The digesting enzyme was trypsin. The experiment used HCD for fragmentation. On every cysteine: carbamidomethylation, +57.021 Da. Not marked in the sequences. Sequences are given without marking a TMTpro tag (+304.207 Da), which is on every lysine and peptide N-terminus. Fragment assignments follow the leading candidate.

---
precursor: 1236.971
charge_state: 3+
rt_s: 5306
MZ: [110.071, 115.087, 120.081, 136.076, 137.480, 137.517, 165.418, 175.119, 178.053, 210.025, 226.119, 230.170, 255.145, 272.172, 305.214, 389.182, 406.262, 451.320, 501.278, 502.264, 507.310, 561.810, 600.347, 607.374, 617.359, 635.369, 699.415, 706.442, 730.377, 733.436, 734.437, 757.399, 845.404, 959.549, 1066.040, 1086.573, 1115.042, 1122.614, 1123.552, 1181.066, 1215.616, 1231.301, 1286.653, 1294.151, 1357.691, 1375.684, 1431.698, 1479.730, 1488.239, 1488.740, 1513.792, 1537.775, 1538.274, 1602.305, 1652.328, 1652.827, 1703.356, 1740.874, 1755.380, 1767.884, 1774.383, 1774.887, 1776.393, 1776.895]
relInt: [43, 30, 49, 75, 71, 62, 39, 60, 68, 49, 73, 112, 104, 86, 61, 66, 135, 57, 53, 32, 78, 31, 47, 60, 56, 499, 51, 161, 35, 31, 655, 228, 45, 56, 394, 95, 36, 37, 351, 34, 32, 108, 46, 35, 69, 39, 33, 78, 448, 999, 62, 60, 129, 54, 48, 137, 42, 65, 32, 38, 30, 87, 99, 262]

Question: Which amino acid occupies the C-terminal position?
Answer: It is arginine (R).

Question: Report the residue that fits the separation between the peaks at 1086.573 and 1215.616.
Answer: Gap 129.043: glutamate (E), residue mass 129.043.

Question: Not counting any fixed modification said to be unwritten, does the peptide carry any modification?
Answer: No, there is none to report.

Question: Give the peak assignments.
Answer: y1 175.119, y2 272.172, y4 501.278, y5 600.347, y6 699.415, y9 1086.573, y10 1215.616, y11 1286.653, y12 1357.691, y13 1513.792, y13 2+ 757.399, y18 2+ 1066.040, y19 2+ 1123.552, y20 2+ 1181.066, y22 2+ 1294.151, y23 2+ 1375.684, y25 2+ 1488.239, y26 2+ 1537.775, y28 2+ 1652.328, b1 406.262, b2 507.310, b3 635.369, b4 734.437, b6 959.549, b7 1122.614, b28 2+ 1767.884, y2-NH3 255.145, y19-NH3 2+ 1115.042, y25-NH3 2+ 1479.730, b3-H2O 617.359, a3 607.374, a4 706.442, precursor-NH3 3+ 1231.301, int. PQ 226.119, int. PQY 389.182, int. PQYI 502.264, int. PQYILD 730.377, F immonium 120.081, Y immonium 136.076, whole tag 305.214, y25 2+ 13C 1488.740, y26 2+ 13C 1538.274, y28 2+ 13C 1652.827

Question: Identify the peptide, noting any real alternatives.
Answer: TTQVPQYILDDFIQNDRAAECNIVVTQPR
Reliability: almost certain

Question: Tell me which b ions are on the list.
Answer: b1, b2, b3, b4, b6, b7 and b28.